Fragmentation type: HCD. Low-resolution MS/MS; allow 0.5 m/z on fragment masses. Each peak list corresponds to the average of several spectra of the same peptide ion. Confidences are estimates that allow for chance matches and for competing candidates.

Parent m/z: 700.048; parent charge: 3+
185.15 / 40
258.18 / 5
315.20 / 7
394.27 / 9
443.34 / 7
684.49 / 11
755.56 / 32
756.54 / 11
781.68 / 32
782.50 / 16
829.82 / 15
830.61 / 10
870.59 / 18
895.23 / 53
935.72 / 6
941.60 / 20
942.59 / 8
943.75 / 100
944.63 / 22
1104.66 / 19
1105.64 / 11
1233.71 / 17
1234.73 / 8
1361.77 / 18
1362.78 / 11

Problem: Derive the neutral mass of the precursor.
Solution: (m/z − 1.00728) × 3 = 2097.122 Da.

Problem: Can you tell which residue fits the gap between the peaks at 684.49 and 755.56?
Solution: The residue mass of alanine (A) is 71.04, which matches the gap of 71.07.

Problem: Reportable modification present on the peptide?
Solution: No.

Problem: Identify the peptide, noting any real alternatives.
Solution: LVPLNSIQEYADALNRGPK (prob. 0.99)

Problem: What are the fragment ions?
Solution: {"684.49": "y6", "755.56": "y7 +A", "870.59": "y8 +D", "941.60": "y9 +A", "1104.66": "y10 +Y", "1233.71": "y11 +E", "1361.77": "y12 +Q", "781.68": "y14^2+ +SI", "895.23": "y16^2+ +LN", "943.75": "y17^2+ +P", "185.15": "a2", "829.82": "y15-18^2+ or y15-17^2+", "756.54": "y7 isotope", "942.59": "y9 isotope", "1105.64": "y10 isotope", "1234.73": "y11 isotope", "1362.78": "y12 isotope"}

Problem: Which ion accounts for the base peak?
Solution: m/z 943.75 is labelled y17^2+, which refers to the last 17 residues (PLNSIQEYADALNRGPK), charge 2+.

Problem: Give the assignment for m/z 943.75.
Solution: The peak at m/z 943.75 is the ion y17^2+, which here means the last 17 residues (PLNSIQEYADALNRGPK), charge 2+.

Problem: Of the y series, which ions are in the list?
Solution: y6, y7, y8, y9, y10, y11, y12, y14, y16 and y17.